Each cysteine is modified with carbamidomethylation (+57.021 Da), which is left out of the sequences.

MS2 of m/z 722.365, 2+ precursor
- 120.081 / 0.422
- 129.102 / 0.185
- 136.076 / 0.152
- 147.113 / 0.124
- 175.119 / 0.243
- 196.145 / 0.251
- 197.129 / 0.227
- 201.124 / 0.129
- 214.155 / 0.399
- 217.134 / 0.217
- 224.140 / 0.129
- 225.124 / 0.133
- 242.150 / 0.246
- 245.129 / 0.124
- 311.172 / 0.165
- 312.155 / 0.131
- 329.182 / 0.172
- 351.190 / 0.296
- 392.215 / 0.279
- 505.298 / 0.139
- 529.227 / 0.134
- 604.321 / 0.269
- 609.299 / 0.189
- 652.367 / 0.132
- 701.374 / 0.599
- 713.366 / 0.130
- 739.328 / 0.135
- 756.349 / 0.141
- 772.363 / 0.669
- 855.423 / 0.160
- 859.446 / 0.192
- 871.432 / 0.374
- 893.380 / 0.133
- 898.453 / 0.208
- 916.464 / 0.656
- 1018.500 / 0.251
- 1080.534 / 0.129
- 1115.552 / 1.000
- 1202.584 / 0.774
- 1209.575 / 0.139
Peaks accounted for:
mz,ion
175.119,y1 +R
609.299,y5
772.363,y6 +Y
871.432,y7 +V
1018.500,y8 +F
1115.552,y9 +P
1202.584,y10 +S
242.150,b2 +QL
329.182,b3 +S
224.140,b2-H2O
225.124,b2-NH3
311.172,b3-H2O
312.155,b3-NH3
214.155,a2
713.366,precursor-H2O(2+)
201.124,int(LS)
217.134,int(PF-CO)
245.129,int(PF)
120.081,Imm-F
136.076,Imm-Y
Putative peptide: QLSPFVYSEFAR (confidence 99%)
Monoisotopic mass: 1442.7194 Da
Share of listed intensity explained: 57%
Bonds covered: 7 of 11
Taxon: Homo sapiens
Specificity: one end was not made by the enzyme

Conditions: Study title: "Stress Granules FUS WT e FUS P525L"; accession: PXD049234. organism=Homo sapiens. Conditions of this sample: material: stress granule immunoprecipitate; genotype: FUS P525L; treatment: anti-GFP pull-down (GFP-G3BP1); stress: sodium arsenite 0.5 mM. Digestion: trypsin. Data were collected with HCD fragmentation on Orbitrap Exploris 480.